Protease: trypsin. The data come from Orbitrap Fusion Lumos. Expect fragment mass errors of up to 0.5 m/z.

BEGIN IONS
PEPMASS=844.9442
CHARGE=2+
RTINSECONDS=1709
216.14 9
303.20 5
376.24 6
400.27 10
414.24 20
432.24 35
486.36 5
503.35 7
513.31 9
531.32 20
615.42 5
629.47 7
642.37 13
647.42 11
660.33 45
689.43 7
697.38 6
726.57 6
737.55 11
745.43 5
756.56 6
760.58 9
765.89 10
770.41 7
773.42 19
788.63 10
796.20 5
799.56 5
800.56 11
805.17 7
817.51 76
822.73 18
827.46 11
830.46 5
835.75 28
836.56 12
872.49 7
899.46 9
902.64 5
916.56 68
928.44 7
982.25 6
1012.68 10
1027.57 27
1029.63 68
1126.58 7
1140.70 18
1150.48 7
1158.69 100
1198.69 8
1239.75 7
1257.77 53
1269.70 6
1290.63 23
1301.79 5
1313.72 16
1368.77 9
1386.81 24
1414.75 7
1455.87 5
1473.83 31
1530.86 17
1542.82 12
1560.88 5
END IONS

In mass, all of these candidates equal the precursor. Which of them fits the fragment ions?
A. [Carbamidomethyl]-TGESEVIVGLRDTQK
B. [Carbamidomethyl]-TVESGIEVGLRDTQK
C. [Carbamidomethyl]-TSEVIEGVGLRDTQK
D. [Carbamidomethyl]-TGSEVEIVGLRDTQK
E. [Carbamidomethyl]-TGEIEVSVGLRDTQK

Answer: D ([Carbamidomethyl]-TGSEVEIVGLRDTQK).

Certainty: 0.85
Ions assigned:
1158.69 → y10
817.51 → y7
1029.63 → y9
916.56 → y8
1257.77 → y11
660.33 → b6
432.24 → b4
1473.83 → y13
835.75 → parent-H2O^2
1386.81 → y12
531.32 → b5
414.24 → b4-H2O
773.42 → b7
1140.70 → y10-H2O
1530.86 → y14
1313.72 → b12
642.37 → b6-H2O
1542.82 → b14
800.56 → y7-NH3
737.55 → y13^2
647.42 → y5
1012.68 → y9-NH3
400.27 → y7-H2O^2
765.89 → y14^2
760.58 → y6
1368.77 → y12-H2O
513.31 → b5-H2O
899.46 → y8-NH3
216.14 → b2
1198.69 → b11
872.49 → b8
503.35 → a5
1414.75 → b13
1239.75 → y11-H2O
376.24 → y3
1455.87 → y13-H2O
303.20 → b3
745.43 → a7
799.56 → y7-H2O